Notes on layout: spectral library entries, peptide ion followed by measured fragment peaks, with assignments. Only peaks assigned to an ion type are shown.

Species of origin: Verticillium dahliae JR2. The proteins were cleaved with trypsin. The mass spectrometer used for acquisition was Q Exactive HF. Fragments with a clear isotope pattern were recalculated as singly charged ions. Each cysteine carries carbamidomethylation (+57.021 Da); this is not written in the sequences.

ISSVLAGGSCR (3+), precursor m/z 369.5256
86.097 95 Imm-L/I
173.128 5 a2
175.119 17 y1
201.124 7 b2
231.098 6 y4-H2O++
256.129 7 int SSV-H2O
270.145 36 b3-H2O
274.140 4 int SSV
335.149 14 y2
341.218 6 int VLAG
359.228 7 a4
387.223 20 b4
422.182 12 y3
479.201 18 y4
536.226 100 y5
607.261 41 y6
720.347 5 y7
Estimated probability: 99%

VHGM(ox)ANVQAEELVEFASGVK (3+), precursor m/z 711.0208
147.113 16 y1
173.093 18 int AE-CO
183.077 4 int AE-H2O
185.164 6 int LV-CO
201.087 28 int AE
213.158 6 int LV
228.135 7 int VQ
229.118 8 int VE
237.134 8 b2
241.082 9 int EE-H2O
243.133 5 int EL
259.093 21 int EE
303.203 24 y3
313.639 14 b6++
363.171 16 b7++
390.235 31 y4
427.205 6 b8++
461.271 35 y5
462.723 7 b9++
512.228 13 b5
608.341 55 y6
626.270 56 b6
719.369 6 y7-H2O
725.336 54 b7
737.385 98 y7
789.396 13 b8-CH4SO
836.449 100 y8
853.397 38 b8
924.438 16 b9
949.533 48 y9
1053.465 6 b10
1078.568 41 y10
1182.518 35 b11
1207.609 15 y11
1278.649 20 y12
1406.727 5 y13
Estimated probability: 99%

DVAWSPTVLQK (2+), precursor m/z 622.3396
86.097 8 Imm-L/I
129.102 6 y1-H2O
130.087 8 y1-NH3
159.091 65 Imm-W
187.107 100 a2
215.103 74 b2
258.123 15 int AW
275.172 10 y2
286.140 35 b3
385.207 9 int SPTV
388.254 12 y3
472.221 7 b4
588.368 7 y5
685.434 60 y6
772.458 72 y7
958.532 16 y8
1029.559 10 y9
Estimated probability: 99%

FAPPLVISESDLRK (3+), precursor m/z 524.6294
120.081 100 Imm-F
129.102 21 y1-H2O
130.086 5 y1-NH3
147.112 8 y1
183.150 15 int PL-CO
185.165 8 int LV-CO
191.118 31 a2
211.144 23 int PL
213.159 3 int LV
219.112 10 b2
308.195 9 int PPL
310.211 16 int PLV
407.265 27 int PPLV
416.299 33 y3
417.718 4 y7++
419.578 3 y11+++
451.931 8 y12+++
474.264 4 y8++
520.354 9 int PPLVI
531.325 3 y4
618.360 24 y5
625.378 3 b6
628.866 17 y11++
747.400 3 y6
834.431 33 y7
930.500 10 y8-NH3
947.512 30 y8
1029.563 18 y9-NH3
1046.579 14 y9
1159.676 4 y10
1256.718 5 y11
1353.779 62 y12
Estimated probability: 99%